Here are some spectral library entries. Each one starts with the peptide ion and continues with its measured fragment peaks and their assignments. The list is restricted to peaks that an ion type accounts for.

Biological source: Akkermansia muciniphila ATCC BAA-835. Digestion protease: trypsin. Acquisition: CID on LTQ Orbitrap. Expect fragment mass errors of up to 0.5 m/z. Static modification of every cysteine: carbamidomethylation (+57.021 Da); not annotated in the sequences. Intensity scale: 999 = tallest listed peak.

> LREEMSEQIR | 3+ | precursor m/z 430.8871
175.2|259(y1) 288.3|337(y2) 330.0|538(b5²⁺) 364.8|232(b6-H2O²⁺) 416.3|909(y3) 417.5|137(y3 13C) 502.2|424(b8²⁺ or y8-H2O²⁺) 528.4|509(b4) 545.4|446(y4) 546.4|143(y4 13C)
558.8|233(b9²⁺) 632.3|768(y5) 633.5|123(y5 13C) 659.3|999(b5) 746.4|128(b6)
Chance of being right: 0.99